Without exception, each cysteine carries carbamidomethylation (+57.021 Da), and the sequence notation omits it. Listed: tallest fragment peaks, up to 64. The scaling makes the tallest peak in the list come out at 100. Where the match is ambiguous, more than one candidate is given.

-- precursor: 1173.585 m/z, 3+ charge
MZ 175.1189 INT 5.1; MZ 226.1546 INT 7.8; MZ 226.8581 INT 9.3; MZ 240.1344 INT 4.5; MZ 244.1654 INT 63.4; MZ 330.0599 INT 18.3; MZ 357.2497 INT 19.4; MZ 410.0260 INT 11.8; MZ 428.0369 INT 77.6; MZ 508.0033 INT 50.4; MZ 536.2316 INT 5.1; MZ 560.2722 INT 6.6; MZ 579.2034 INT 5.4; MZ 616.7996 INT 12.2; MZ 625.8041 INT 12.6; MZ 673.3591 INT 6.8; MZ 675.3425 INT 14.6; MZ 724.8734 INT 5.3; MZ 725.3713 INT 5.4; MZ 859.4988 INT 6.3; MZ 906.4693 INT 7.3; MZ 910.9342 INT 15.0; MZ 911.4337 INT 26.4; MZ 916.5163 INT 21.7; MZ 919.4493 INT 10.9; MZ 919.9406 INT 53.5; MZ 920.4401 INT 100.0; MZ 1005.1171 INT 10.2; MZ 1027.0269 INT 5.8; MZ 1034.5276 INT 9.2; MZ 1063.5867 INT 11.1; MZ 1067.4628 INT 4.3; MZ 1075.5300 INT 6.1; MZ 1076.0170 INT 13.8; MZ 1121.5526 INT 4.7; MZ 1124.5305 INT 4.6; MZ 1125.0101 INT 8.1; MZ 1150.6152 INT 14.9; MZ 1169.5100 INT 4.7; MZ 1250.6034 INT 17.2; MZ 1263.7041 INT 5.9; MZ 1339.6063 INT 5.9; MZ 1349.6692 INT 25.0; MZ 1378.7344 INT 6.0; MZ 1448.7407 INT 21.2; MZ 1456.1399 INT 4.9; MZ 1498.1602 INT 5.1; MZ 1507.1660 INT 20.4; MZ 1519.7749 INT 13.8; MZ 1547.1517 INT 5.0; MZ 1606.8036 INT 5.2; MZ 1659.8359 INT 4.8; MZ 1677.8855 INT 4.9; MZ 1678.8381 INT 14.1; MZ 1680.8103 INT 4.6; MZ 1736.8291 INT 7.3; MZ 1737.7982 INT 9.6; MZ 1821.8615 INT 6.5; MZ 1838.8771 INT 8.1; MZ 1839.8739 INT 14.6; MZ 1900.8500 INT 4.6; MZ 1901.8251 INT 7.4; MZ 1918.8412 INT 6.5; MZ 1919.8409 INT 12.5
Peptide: AIAELAHAEQSEVVASAYGDQDLSFGPEYIIPK (0.99)
Mods: none; Intensity explained: 36%; Cleavages seen: 17 of 32; Protein match: NADP-dependent malic enzyme (maeB, P76558); Precursor neutral mass: 3517.733 Da; Order taken from the database: A1-E9, A17-Y18, G19-Q21, P27-I30, P32-K33
Peaks accounted for:
244.1654 y2
357.2497 y3
859.4988 y7
916.5163 y8
1063.5867 y9
1150.6152 y10
1263.7041 y11
1378.7344 y12
1678.8381 y15
906.4693 b9
1034.5276 b10
1121.5526 b11
1250.6034 b12
625.8041 b12 2+
1349.6692 b13
675.3425 b13 2+
1448.7407 b14
724.8734 b14 2+
1519.7749 b15
1606.8036 b16
226.1546 y2-H2O
616.7996 b12-H2O 2+
1659.8359 b17-H2O
725.3713 b14 2+ M+1

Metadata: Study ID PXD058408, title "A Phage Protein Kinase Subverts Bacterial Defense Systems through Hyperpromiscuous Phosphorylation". The biological source of the sample is Escherichia coli. The sample: material: cells. Peptides were generated by digestion with trypsin. Fragmentation method: HCD.